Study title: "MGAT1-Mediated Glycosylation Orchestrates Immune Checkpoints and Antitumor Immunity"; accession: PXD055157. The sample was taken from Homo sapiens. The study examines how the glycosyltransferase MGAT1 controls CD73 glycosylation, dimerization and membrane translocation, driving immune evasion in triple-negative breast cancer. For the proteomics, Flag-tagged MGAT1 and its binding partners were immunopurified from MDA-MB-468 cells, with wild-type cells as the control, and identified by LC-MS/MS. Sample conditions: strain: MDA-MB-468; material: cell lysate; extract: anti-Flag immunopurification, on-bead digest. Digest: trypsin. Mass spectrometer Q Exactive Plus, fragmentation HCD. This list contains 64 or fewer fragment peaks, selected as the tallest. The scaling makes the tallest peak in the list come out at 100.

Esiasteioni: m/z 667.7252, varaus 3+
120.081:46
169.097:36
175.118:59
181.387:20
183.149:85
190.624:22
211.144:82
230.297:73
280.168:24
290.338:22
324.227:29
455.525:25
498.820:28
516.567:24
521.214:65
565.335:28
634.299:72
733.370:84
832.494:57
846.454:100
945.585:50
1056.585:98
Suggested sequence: VPVTPAPAVIPILVIAC[Carbamidomethyl]DR
Match confidence: fairly confident, 90%
Alternative assignments: nothing close
Chemical formula: C92H157N23O24S
Monoisotopic mass: 2000.1493 Da
Matched intensity: 75%
Bonds covered: 8 of 18
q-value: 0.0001
Protein match: Alpha-1,3-mannosyl-glycoprotein 2-beta-N-acetylglucosaminyltransferase (MGAT1, P26572)
Organism: Homo sapiens
Stretches of unproven order: V1-A6, P7-V9, P11-I12, A16-D18
Fragment annotation: 175.118 y1+ | 521.214 y4+ | 634.299 y5+ | 733.370 y6+ | 846.454 y7+ | 1056.585 y9+ | 565.335 b6+ | 832.494 b9+ | 945.585 b10+ | 169.097 PA internal | 183.149 IP-CO internal | 211.144 IP internal | 324.227 IPI internal